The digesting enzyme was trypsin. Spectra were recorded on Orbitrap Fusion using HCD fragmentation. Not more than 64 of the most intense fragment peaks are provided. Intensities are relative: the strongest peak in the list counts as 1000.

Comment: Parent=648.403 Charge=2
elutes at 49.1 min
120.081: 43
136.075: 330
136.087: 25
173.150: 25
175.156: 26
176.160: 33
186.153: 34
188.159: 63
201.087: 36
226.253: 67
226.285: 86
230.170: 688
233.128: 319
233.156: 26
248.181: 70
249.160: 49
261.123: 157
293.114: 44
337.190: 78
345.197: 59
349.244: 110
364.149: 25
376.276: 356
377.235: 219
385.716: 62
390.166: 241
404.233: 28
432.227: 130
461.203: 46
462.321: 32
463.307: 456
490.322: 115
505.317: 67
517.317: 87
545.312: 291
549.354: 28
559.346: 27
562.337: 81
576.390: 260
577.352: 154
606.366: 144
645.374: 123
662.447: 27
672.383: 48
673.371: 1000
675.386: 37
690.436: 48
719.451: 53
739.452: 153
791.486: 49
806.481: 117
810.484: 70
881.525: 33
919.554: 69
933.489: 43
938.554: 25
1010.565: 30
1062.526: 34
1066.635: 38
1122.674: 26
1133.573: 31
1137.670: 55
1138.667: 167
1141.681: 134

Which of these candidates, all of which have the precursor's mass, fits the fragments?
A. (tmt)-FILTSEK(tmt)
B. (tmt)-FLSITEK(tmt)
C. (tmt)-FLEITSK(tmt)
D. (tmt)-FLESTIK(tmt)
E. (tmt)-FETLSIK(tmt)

The answer is B. b and y ions matched to peaks: 7 for A, 11 for B, 6 for C, 5 for D and 4 for E.

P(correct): 99%
Fragment matches:
376.276  y(1)
505.317  y(2)
606.366  y(3)
719.451  y(4)
806.481  y(5)
919.554  y(6)
377.235  b(1)
490.322  b(2)
577.352  b(3)
690.436  b(4)
791.486  b(5)
559.346  b(3)-H2O
349.244  a(1)
462.321  a(2)
549.354  a(3)
662.447  a(4)
120.081  Imm-F
230.170  intact tag